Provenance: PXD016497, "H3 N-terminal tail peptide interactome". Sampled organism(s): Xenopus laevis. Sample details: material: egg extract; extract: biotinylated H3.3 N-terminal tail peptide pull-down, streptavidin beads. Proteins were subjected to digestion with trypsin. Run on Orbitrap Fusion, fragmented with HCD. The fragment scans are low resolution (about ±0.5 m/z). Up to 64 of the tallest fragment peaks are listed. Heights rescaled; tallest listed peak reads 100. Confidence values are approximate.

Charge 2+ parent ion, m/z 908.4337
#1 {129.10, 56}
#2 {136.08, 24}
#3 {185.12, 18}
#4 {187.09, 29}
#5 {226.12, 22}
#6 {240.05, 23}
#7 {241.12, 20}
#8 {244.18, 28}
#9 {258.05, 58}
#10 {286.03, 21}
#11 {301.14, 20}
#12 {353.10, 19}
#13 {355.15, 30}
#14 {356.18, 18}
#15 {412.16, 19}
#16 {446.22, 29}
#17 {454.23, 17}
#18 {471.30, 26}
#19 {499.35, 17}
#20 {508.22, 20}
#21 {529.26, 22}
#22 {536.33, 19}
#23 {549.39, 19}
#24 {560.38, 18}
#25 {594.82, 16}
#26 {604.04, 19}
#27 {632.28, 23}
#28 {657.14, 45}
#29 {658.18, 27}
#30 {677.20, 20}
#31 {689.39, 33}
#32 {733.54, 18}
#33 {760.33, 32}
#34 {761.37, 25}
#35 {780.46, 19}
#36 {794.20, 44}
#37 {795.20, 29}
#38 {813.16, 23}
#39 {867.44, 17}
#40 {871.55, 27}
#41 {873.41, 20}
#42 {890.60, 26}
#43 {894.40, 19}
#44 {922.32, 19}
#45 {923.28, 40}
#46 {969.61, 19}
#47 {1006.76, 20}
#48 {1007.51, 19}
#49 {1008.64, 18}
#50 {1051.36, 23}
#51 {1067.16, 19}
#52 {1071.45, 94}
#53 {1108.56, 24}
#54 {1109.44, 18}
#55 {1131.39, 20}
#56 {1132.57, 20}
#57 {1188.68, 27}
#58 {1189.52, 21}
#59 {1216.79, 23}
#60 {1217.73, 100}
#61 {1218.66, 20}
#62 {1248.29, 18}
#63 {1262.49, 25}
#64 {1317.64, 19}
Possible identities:
- EQLQEGEEIAQDIEGK: firm, 99%
Mods: none
Formula: C75H122N20O32
Precursor error: -0.3 ppm
Matched intensity: 27%
Cleavages seen: 8 of 15
Observed mass: 1814.853 Da
Order not fixed by the main ion series: E1-Q2, L3-Q4, Q11-D12, I13-K16
Ions assigned: 446.22 y4 | 689.39 y6 | 760.33 y7 | 873.41 y8 | 1131.39 y10 | 1188.68 y11 | 594.82 y11^2 | 1317.64 y12 | 258.05 b2 | 499.35 b4 | 129.10 y1-H2O | 187.09 y2-NH3 | 240.05 b2-H2O | 353.10 b3-H2O | 471.30 a4 | 1189.52 y11 iso1